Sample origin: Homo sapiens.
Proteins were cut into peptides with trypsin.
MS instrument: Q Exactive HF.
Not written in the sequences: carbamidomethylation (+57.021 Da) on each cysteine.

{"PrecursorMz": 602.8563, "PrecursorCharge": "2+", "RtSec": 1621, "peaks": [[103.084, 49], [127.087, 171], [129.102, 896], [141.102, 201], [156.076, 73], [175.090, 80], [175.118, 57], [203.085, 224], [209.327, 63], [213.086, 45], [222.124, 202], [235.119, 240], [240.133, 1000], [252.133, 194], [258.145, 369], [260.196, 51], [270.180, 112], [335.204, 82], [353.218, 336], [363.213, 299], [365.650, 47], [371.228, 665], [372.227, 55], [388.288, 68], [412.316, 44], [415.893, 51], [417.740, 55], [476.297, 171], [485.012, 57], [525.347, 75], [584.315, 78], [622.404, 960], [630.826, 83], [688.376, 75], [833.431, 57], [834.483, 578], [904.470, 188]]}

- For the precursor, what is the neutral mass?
  Computed: 1203.698 Da. Method: (m/z − 1.00728) × 2.

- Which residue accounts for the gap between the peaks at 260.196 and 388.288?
  The separation is 128.092, consistent with lysine (K) at residue mass 128.095.

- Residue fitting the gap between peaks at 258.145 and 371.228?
  Delta = 113.083; match: leucine or isoleucine (L/I) (residue mass 113.084).

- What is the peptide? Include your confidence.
    EKIPDPHKLK (firm, 99%)

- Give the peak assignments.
  260.196 -> y(2); 388.288 -> y(3); 525.347 -> y(4); 622.404 -> y(5); 834.483 -> y(7); 417.740 -> y(7)(2+); 258.145 -> b(2); 371.228 -> b(3); 129.102 -> y(1)-H2O; 240.133 -> b(2)-H2O; 353.218 -> b(3)-H2O; 213.086 -> internal PD; 235.119 -> internal PH; 363.213 -> internal PHK; 476.297 -> internal PHKL; 688.376 -> internal PDPHKL

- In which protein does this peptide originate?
  Oxaloacetate tautomerase FAHD1, mitochondrial (FAHD1, Q6P587), residues 135 to 144.